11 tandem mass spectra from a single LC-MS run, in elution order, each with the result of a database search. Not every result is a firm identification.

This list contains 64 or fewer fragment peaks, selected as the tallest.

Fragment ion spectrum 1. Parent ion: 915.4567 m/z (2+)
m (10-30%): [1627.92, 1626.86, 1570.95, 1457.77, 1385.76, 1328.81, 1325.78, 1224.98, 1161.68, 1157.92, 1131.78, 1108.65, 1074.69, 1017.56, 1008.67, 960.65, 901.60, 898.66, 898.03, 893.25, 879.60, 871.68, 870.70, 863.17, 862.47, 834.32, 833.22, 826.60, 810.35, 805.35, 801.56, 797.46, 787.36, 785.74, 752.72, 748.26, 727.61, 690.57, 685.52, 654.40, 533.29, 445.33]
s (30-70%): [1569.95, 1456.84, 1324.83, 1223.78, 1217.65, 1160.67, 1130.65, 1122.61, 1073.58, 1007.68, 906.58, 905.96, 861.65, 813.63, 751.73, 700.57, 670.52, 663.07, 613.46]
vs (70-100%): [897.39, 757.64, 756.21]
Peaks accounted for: no assignments
Peptide call: unassigned

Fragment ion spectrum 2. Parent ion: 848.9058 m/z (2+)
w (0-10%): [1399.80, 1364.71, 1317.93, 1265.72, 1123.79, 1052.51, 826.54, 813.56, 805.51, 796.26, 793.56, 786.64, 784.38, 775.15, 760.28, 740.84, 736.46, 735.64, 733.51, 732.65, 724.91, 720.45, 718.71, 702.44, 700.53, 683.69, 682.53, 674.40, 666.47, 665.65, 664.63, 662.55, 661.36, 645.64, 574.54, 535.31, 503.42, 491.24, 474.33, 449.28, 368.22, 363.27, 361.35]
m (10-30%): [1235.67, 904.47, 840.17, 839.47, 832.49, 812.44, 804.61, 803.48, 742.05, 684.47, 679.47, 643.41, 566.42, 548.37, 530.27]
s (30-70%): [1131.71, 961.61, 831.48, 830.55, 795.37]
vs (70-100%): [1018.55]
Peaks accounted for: 503.42 = y_4, 574.54 = y_5 +A, 732.65 = y_7 +SA, 904.47 = y_9 +GD, 961.61 = y_10 +G, 1018.55 = y_11 +G, 1131.71 = y_12 +I, 1317.93 = y_14 +SV, 566.42 = b_5, 679.47 = b_6 +I, 736.46 = b_7 +G, 793.56 = b_8 +G, 1052.51 = b_11 +GDS, 1265.72 = b_14 +AAA, 1364.71 = b_15 +V, 830.55 = y_8-17, 363.27 = b_3-17, 449.28 = b_4-18, 548.37 = b_5-18, 661.36 = b_6-18, 840.17 = precursor-18^2, 831.48 = y_8-17 13C
Peptide call: DTYSVIGGGDSAAAVE[Carbamidomethyl]K
Confidence: favoured, 70%
Lower-ranked matches: DTYSVIGGGDSAAAVEK[Carbamidomethyl] (outside chance, 5%)
Too few site-determining ions to place the modification firmly.

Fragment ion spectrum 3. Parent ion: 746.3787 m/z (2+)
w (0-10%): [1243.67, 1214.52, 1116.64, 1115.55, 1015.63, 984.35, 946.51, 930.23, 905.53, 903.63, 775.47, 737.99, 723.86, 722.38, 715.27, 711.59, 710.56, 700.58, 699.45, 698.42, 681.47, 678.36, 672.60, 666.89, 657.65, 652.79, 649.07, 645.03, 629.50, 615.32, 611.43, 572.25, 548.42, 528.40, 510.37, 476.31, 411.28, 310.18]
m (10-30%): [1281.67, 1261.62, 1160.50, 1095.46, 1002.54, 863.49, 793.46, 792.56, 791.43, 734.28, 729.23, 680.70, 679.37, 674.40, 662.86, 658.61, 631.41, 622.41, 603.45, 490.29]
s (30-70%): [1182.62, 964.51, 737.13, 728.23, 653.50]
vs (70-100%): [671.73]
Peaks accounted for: no assignments
Peptide call: not identified

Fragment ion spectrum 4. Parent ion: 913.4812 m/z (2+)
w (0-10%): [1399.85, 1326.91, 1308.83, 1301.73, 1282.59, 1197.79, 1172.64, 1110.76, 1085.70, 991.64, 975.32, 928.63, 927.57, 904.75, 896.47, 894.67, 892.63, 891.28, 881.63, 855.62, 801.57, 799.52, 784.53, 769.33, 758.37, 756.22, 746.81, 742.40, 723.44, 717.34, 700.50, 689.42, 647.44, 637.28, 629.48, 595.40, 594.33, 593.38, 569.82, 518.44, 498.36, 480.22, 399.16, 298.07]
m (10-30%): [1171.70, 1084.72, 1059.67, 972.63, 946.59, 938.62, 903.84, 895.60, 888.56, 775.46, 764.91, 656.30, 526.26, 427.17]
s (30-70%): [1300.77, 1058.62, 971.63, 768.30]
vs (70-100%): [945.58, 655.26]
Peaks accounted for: 518.44 = y_4, 647.44 = y_5 +E, 775.46 = y_6 +Q, 888.56 = y_7 +L, 945.58 = y_8 +G, 1058.62 = y_9 +I, 1171.70 = y_10 +I, 1300.77 = y_11 +E, 1399.85 = y_12 +V, 700.50 = y_12^2, 764.91 = y_13^2 +E, 298.07 = b_3 +[Delta:H(2)C(2)]-VGD, 427.17 = b_4 +E, 526.26 = b_5 +V, 655.26 = b_6 +E, 768.30 = b_7 +I, 881.63 = b_8 +I, 938.62 = b_9 +G, 1308.83 = b_12 +LQE, 758.37 = y_6-17, 927.57 = y_8-18, 637.28 = b_6-18, 399.16 = a_4, 498.36 = a_5, 656.30 = b_6 13C, 769.33 = b_7 13C, 946.59 = y_8 13C, 1059.67 = y_9 13C, 1172.64 = y_10 13C, 1301.73 = y_11 13C
Peptide call: [Delta:H(2)C(2)]-VGDEVEIIGLQEENKK
Confidence: probable, 90%
Modifications: an acetaldehyde adduct on the N-terminus; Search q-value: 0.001

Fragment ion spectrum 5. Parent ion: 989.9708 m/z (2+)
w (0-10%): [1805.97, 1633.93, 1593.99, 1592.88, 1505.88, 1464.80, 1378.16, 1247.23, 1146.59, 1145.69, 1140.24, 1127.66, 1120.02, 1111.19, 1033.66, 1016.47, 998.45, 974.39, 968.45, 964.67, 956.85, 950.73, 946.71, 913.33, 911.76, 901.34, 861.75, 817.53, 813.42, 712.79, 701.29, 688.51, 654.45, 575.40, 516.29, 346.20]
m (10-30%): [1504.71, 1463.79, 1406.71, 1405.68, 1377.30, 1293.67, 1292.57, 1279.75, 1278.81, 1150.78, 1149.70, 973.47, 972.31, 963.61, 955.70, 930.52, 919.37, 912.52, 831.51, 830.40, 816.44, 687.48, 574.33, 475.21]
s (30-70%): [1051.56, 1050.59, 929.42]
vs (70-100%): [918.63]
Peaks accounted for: 346.20 = y_3 +GNR, 475.21 = y_4 +E, 574.33 = y_5 +V, 687.48 = y_6 +I, 816.44 = y_7 +E, 963.61 = y_8 +F, 1050.59 = y_9 +S, 1149.70 = y_10 +V, 1278.81 = y_11 +E, 1406.71 = y_12 +Q, 1463.79 = y_13 +G, 1592.88 = y_14 +E, 861.75 = y_15^2 +E, 516.29 = b_4, 701.29 = b_6 +GQ, 830.40 = b_7 +E, 929.42 = b_8 +V, 1016.47 = b_9 +S, 1292.57 = b_11 +FE, 1405.68 = b_12 +I, 1504.71 = b_13 +V, 1633.93 = b_14 +E, 1033.66 = y_9-17, 813.42 = b_7-17, 912.52 = b_8-17, 998.45 = b_9-18, 1145.69 = b_10-18, 688.51 = y_6 13C, 817.53 = y_7 13C, 831.51 = b_7 13C, 913.33 = b_8-17 13C, 930.52 = b_8 13C, 964.67 = y_8 13C, 1051.56 = y_9 13C, 1150.78 = y_10 13C, 1279.75 = y_11 13C, 1293.67 = b_11 13C, 1464.80 = y_13 13C, 1505.88 = b_13 13C, 1593.99 = y_14 13C
Peptide call: [Carbamidomethyl]-SLEEGQEVSFEIVEGNR
Confidence: favoured, 70%

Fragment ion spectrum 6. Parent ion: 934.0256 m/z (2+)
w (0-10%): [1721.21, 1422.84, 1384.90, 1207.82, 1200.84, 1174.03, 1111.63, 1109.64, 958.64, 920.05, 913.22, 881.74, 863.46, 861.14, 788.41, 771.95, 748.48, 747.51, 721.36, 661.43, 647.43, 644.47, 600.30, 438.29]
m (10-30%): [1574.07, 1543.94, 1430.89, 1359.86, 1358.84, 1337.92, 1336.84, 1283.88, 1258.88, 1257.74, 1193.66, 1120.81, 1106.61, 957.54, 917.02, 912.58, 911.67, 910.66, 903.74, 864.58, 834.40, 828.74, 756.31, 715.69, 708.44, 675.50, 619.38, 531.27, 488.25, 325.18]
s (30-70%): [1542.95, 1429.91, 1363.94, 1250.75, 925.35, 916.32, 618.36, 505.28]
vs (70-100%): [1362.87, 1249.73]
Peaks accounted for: 505.28 = y_4, 618.36 = y_5 +L, 747.51 = y_6 +E, 957.54 = y_8 +PI, 1200.84 = y_10 +SR, 1257.74 = y_11 +G, 1358.84 = y_12 +T, 1429.91 = y_13 +A, 715.69 = y_13^2, 1542.95 = y_14 +I, 771.95 = y_14^2, 828.74 = y_15^2 +I, 325.18 = b_3 +[Delta:H(2)C(2)]-NAI, 438.29 = b_4 +I, 910.66 = b_9, 1120.81 = b_11 +PI, 1249.73 = b_12 +E, 1362.87 = b_13 +L, 1574.07 = b_15 +PN, 1721.21 = b_16 +F, 861.14 = b_16^2, 488.25 = y_4-17, 600.30 = y_5-18, 925.35 = precursor-18^2, 619.38 = y_5 13C, 911.67 = b_9 13C, 958.64 = y_8 13C, 1250.75 = b_12 13C, 1258.88 = y_11 13C, 1359.86 = y_12 13C, 1363.94 = b_13 13C, 1430.89 = y_13 13C, 1543.94 = y_14 13C
Peptide call: [Delta:H(2)C(2)]-NAIIATGSRPIELPNFK
Confidence: probable, 85%
Modifications: an acetaldehyde adduct on the N-terminus; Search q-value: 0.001

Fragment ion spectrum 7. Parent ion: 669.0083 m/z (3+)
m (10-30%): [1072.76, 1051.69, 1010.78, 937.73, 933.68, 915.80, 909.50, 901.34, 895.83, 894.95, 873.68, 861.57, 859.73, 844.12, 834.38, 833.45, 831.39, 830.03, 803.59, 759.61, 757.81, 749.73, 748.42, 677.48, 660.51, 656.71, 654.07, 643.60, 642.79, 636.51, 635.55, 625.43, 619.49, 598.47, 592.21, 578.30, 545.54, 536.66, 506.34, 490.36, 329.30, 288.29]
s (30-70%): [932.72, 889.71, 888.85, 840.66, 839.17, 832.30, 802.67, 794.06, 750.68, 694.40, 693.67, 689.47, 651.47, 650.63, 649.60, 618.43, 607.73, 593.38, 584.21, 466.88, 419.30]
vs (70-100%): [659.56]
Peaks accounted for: 288.29 = y_2 +IR, 419.30 = y_3 +M, 490.36 = y_4 +A, 618.43 = y_5 +Q, 689.47 = y_6 +A, 802.67 = y_7 +L, 839.17 = y_17^2, 888.85 = y_18^2 +V, 329.30 = b_3 +NDV, 831.39 = b_9, 466.88 = b_10^2 +T, 694.40 = b_15^2, 794.06 = b_17^2 +QA, 859.73 = b_18^2 +M, 593.38 = b_13-18^2
Peptide call: NDVAGDGTTTATVLAQAMIR
Confidence: secure, 99%
Modifications: none; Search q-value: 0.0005; Termini: one end was not made by the enzyme

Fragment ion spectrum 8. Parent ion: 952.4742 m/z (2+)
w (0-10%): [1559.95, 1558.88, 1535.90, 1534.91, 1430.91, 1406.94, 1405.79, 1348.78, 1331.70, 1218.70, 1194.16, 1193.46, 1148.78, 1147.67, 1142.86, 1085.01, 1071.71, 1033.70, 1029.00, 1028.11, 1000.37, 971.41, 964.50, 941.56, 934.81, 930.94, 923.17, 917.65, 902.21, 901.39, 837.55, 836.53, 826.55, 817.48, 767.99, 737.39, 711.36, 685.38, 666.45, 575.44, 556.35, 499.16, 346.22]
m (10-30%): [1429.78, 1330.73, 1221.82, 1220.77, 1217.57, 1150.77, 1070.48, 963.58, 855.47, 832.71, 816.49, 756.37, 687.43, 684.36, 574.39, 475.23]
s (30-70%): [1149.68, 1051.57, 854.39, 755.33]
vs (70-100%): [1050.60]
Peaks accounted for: 346.22 = y_3 +GNR, 475.23 = y_4 +E, 574.39 = y_5 +V, 687.43 = y_6 +I, 816.49 = y_7 +E, 963.58 = y_8 +F, 1050.60 = y_9 +S, 1149.68 = y_10 +V, 1220.77 = y_11 +A, 1348.78 = y_12 +Q, 1405.79 = y_13 +G, 1534.91 = y_14 +E, 767.99 = y_14^2, 832.71 = y_15^2 +E, 499.16 = b_4, 684.36 = b_6 +GQ, 755.33 = b_7 +A, 854.39 = b_8 +V, 941.56 = b_9 +S, 1217.57 = b_11 +FE, 1330.73 = b_12 +I, 1429.78 = b_13 +V, 1558.88 = b_14 +E, 666.45 = b_6-18, 737.39 = b_7-18, 836.53 = b_8-18, 837.55 = b_8-17, 1070.48 = b_10-18, 826.55 = a_8, 685.38 = b_6 13C, 756.37 = b_7 13C, 817.48 = y_7 13C, 855.47 = b_8 13C, 964.50 = y_8 13C, 1051.57 = y_9 13C, 1150.77 = y_10 13C, 1218.70 = b_11 13C, 1221.82 = y_11 13C, 1406.94 = y_13 13C, 1430.91 = b_13 13C, 1535.90 = y_14 13C, 1559.95 = b_14 13C
Peptide call: [Delta:H(2)C(2)]-TLEEGQAVSFEIVEGNR
Confidence: probable, 85%
Modifications: an acetaldehyde adduct on the N-terminus; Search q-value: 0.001

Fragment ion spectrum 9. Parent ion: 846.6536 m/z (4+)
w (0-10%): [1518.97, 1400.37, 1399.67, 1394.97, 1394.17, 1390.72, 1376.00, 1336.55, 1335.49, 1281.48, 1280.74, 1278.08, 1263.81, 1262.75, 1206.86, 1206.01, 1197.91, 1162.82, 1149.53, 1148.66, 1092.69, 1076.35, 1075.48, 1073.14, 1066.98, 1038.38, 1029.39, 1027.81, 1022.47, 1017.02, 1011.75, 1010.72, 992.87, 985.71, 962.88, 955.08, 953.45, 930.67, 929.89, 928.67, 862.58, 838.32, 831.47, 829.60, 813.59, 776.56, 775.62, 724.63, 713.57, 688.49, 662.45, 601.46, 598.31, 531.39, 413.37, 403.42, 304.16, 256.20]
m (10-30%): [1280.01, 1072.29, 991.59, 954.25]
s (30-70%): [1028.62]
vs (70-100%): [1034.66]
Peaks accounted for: 304.16 = y_2 +ER, 954.25 = y_16^2, 1010.72 = y_17^2 +L, 1148.66 = y_19^2 +FE, 1206.01 = y_20^2 +D, 1280.01 = y_21^2 +F, 991.59 = y_25^3, 1072.29 = y_27^3 +IE, 413.37 = b_3 +[Carbamidomethyl]-IIE, 598.31 = b_5 +NA, 1034.66 = b_17^2, 256.20 = a_2, 1028.62 = y_26-18^3 or y_26-17^3
Peptide call: [Carbamidomethyl]-IIENADIFDFELSQEDMDKIDALNKDER
Confidence: favoured, 75%
Lower-ranked matches: IIE[Carbamidomethyl]NADIFDFELSQEDMDKIDALNKDER (outside chance, 5%)
Too few site-determining ions to place the modification firmly.

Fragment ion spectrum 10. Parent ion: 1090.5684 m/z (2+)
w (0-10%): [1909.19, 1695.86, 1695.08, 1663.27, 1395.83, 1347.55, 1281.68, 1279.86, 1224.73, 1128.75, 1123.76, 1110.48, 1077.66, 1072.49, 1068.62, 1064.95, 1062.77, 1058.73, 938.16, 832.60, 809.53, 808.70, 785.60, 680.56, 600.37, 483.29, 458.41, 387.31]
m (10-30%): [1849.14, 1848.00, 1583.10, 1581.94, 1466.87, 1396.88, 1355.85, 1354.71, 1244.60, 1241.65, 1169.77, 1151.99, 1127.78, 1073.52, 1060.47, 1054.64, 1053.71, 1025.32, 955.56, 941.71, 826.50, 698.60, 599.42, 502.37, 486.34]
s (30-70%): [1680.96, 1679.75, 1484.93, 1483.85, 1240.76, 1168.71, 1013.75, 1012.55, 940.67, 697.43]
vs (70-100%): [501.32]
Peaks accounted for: 501.32 = y_5, 600.37 = y_6 +V, 697.43 = y_7 +P, 826.50 = y_8 +E, 940.67 = y_9 +N, 1053.71 = y_10 +L, 1168.71 = y_11 +D, 1281.68 = y_12 +I, 1395.83 = y_13 +N, 1581.94 = y_15 +GE, 1695.08 = y_16 +L, 387.31 = b_3 +[Delta:H(2)C(2)]-VFN, 486.34 = b_4 +V, 599.42 = b_5 +L, 785.60 = b_7 +GE, 1012.55 = b_9 +NI, 1127.78 = b_10 +D, 1240.76 = b_11 +L, 1354.71 = b_12 +N, 1483.85 = b_13 +E, 1679.75 = b_15 +PV, 1848.00 = b_17 +PA, 483.29 = y_5-18, 680.56 = y_7-17, 1110.48 = b_10-17, 1466.87 = b_13-17, 458.41 = a_4, 502.37 = y_5 13C, 941.71 = y_9 13C, 1013.75 = b_9 13C, 1128.75 = b_10 13C, 1169.77 = y_11 13C, 1241.65 = b_11 13C, 1484.93 = b_13 13C, 1583.10 = y_15 13C, 1849.14 = b_17 13C
Peptide call: [Delta:H(2)C(2)]-VFNVLGENIDLNEPVPADAK
Confidence: probable, 90%
Modifications: an acetaldehyde adduct on the N-terminus; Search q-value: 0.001

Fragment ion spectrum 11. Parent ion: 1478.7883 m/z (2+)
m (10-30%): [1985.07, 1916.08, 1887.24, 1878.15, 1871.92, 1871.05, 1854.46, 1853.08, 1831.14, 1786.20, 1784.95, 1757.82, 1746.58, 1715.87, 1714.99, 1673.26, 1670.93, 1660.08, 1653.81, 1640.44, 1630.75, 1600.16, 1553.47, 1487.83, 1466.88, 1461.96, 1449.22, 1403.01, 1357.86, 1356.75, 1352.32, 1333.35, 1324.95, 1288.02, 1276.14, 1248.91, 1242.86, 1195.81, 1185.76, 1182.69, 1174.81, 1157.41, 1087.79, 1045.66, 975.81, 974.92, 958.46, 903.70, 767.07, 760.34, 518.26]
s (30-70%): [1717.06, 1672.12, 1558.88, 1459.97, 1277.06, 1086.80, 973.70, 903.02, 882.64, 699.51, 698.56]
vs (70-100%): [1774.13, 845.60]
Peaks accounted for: 698.56 = y_6, 845.60 = y_7 +F, 973.70 = y_9 +AG, 1086.80 = y_10 +L, 1185.76 = y_11 +V, 1242.86 = y_12 +G, 1670.93 = y_16, 1714.99 = b_16, 1871.05 = b_18 +GV, 1853.08 = b_18-18, 1357.86 = y_13 or b_13, 1087.79 = y_10 13C, 1715.87 = b_16 13C, 1871.92 = b_18 13C
Peptide call: EYIPAVQAGLEDALEN[Deamidated]GVLAGFPLIDIK
Confidence: favoured, 75%

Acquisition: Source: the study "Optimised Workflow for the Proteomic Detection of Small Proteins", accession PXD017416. organism=Bacillus subtilis subsp. subtilis str. 168. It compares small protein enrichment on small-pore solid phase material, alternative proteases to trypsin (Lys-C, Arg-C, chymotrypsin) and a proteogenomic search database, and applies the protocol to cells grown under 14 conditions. Experimental condition: strain: 168 trp+; material: cells; extract: trypsin digest; method: LTQ Orbitrap Elite, CID. The sample was digested using trypsin. Fragmentation used: CID. Expect fragment mass errors of up to 0.5 m/z.